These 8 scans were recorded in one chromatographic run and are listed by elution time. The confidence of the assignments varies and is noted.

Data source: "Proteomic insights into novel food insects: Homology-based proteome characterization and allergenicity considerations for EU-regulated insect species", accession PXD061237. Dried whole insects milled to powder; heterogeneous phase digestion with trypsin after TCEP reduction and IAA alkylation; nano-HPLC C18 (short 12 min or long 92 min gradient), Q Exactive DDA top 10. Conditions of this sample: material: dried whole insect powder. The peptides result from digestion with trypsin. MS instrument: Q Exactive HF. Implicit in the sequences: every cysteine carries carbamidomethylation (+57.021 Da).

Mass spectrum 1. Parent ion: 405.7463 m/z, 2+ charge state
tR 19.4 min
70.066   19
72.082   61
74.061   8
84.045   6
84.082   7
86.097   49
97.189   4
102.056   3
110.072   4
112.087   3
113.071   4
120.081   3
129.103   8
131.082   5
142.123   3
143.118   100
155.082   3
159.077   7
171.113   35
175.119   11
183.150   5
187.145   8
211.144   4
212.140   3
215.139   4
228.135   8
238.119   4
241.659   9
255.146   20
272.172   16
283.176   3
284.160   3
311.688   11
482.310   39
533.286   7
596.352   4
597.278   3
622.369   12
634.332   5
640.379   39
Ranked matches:
1. AVGTPIPR (confidence 99%)
Explained intensity: 85%; Backbone bonds with an ion: 5 of 7
Annotated peaks:
143.118 → a2
72.082 → imm V
86.097 → imm L/I
640.379 → y6
482.310 → y4
171.113 → b2
255.146 → y2-NH3
70.066 → imm P
272.172 → y2
622.369 → y6-H2O
311.688 → y6-H2O^2
175.119 → y1
241.659 → y4^2
228.135 → b3
74.061 → imm T
159.077 → internal-GT
183.150 → internal-PI-CO
131.082 → internal-GT-CO
211.144 → internal-PI
283.176 → y5-H2O^2
112.087 → imm R-NH3

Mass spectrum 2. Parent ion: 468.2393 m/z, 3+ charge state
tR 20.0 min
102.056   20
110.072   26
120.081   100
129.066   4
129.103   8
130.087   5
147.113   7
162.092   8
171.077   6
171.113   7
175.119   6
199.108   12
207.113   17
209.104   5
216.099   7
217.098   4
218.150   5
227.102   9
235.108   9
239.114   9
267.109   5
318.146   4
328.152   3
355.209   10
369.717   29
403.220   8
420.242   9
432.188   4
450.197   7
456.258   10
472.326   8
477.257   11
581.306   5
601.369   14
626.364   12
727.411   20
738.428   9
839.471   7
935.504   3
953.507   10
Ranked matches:
1. FSTNPETGLTHAK (confidence 99%)
Explained intensity: 75%; Backbone bonds with an ion: 8 of 12
Annotated peaks:
120.081 → imm F
110.072 → imm H
727.411 → y7
102.056 → imm E
207.113 → a2
199.108 → internal-PE-CO
626.364 → y6
477.257 → y9^2
355.209 → y3
456.258 → y4
953.507 → y9
227.102 → internal-PE
235.108 → b2
239.114 → internal-TH
129.103 → y1-H2O
450.197 → b4
147.113 → y1
171.113 → internal-GL
216.099 → internal-TN
218.150 → y2
209.104 → internal-HA
130.087 → y1-NH3
432.188 → b4-H2O
318.146 → b3-H2O
217.098 → b2-H2O
328.152 → internal-PET
935.504 → y9-H2O

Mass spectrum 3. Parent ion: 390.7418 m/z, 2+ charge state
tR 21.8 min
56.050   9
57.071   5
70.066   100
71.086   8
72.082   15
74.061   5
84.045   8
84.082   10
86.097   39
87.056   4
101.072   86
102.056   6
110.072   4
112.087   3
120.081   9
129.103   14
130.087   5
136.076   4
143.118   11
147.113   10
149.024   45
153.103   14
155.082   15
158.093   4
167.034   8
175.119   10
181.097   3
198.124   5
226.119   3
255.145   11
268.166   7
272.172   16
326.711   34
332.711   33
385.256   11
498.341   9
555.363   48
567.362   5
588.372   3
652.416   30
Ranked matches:
1. QPVAPLR (confidence 65%)
2. QPVALPR (confidence 15%)
Two adjacent residues could be the other way round.
Annotated peaks (top candidate):
70.066 → imm P
101.072 → a1
555.363 → y5
86.097 → imm L/I
326.711 → y6^2
652.416 → y6
72.082 → imm V
385.256 → y3
175.119 → y1
84.045 → imm Q-NH3
268.166 → internal-PVA
198.124 → a2
158.093 → y1-NH3
226.119 → b2
112.087 → imm R-NH3

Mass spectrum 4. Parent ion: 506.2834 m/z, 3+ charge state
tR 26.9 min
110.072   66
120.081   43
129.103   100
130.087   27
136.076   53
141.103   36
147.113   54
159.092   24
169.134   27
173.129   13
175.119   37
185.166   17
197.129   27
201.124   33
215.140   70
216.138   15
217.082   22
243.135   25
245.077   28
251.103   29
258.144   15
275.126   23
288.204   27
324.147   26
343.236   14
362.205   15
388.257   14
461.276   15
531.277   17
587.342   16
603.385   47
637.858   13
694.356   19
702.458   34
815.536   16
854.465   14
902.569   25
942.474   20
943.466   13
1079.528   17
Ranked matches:
1. LEDEQSLVSKLQK (confidence 99%)
Explained intensity: 38%; Backbone bonds with an ion: 7 of 12
Annotated peaks:
129.103 → y1-H2O
215.140 → a2
147.113 → y1
603.385 → y5
702.458 → y6
130.087 → y1-NH3
243.135 → b2
902.569 → y8
815.536 → y7
258.144 → y2-NH3
388.257 → y3
637.858 → y11^2

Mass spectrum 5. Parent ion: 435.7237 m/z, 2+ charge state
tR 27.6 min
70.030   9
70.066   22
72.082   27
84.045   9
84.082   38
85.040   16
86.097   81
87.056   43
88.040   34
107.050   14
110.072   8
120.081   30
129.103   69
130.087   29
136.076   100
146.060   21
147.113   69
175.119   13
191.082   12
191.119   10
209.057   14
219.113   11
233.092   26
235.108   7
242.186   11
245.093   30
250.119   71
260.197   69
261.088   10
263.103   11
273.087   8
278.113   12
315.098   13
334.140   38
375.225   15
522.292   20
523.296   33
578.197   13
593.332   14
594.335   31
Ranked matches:
1. NYAFDLK (confidence 99%)
Explained intensity: 71%; Backbone bonds with an ion: 5 of 6
Annotated peaks:
136.076 → imm Y
86.097 → imm L/I
250.119 → a2
147.113 → y1
260.197 → y2
129.103 → y1-H2O
87.056 → a1
84.082 → imm K-NH3
334.140 → internal-AFD
88.040 → imm D
120.081 → imm F
130.087 → y1-NH3
522.292 → y4
375.225 → y3
593.332 → y5
278.113 → b2
242.186 → y2-H2O
263.103 → internal-FD
219.113 → internal-AF
191.119 → internal-AF-CO
261.088 → b2-NH3
235.108 → internal-YA

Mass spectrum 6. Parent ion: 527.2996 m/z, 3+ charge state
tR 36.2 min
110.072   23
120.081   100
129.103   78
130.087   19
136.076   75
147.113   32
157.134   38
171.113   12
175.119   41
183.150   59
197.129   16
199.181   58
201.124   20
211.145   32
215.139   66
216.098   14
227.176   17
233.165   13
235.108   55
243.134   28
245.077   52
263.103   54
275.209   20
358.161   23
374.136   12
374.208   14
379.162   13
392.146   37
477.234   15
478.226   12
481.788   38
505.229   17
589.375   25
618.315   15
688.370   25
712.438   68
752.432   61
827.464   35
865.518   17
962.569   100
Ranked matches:
1. IEDFLPIYSQVKK (confidence 99%)
Explained intensity: 74%; Backbone bonds with an ion: 8 of 12
Annotated peaks:
120.081 → imm F
962.569 → y8
129.103 → y1-H2O
136.076 → imm Y
215.139 → a2
752.432 → y6
183.150 → internal-LP-CO
235.108 → internal-DF-CO
263.103 → internal-DF
245.077 → internal-ED
481.788 → y8^2
392.146 → internal-EDF
211.145 → internal-LP
147.113 → y1
243.134 → b2
688.370 → internal-PIYSQV
358.161 → b3
275.209 → y2
130.087 → y1-NH3
865.518 → y7
505.229 → b4
477.234 → a4
618.315 → b5
374.208 → internal-PIY
216.098 → internal-SQ
379.162 → internal-YSQ
374.136 → internal-EDF-H2O

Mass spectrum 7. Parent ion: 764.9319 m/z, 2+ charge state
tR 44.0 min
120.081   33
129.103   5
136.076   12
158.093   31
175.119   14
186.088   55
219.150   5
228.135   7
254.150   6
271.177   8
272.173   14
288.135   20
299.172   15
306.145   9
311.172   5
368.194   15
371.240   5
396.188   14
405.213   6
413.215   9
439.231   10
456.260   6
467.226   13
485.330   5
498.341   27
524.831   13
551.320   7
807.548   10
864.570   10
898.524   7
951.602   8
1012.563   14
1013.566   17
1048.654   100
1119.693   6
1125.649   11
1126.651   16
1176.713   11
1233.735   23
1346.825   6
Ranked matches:
1. GTFVINGQLDIVPR (confidence 90%)
Explained intensity: 26%; Backbone bonds with an ion: 5 of 13
Annotated peaks:
120.081 → imm F
158.093 → y1-NH3
288.135 → b3-H2O
299.172 → internal-GQL
175.119 → y1
272.173 → y2
413.215 → internal-INGQ
306.145 → b3
405.213 → b4
371.240 → y3

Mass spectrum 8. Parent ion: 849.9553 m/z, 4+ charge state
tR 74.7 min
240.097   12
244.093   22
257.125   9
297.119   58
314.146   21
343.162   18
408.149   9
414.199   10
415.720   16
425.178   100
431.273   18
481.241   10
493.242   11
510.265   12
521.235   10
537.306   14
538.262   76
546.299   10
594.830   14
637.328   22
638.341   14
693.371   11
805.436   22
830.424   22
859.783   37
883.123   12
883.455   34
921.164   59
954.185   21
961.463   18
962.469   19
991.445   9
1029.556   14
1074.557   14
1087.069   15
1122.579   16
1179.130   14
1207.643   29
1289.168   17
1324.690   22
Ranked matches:
1. (-17.03)-QGQQLVLAYGLADSVRVEIADLIMHFDQKR (confidence 90%)
Explained intensity: 62%; Backbone bonds with an ion: 11 of 29
Annotated peaks:
425.178 → b4
538.262 → b5
297.119 → b3
883.455 → y23^3 iso1
1207.643 → b12-H2O
830.424 → y6
637.328 → b6
244.093 → internal-DQ
314.146 → internal-GQQ
962.469 → y7 iso1
961.463 → y7
431.273 → y3
415.720 → y6^2
1074.557 → y8
510.265 → a5
883.123 → y23^3
693.371 → y5
481.241 → y7^2
546.299 → y4
521.235 → b5-NH3
257.125 → internal-QQ
408.149 → b4-NH3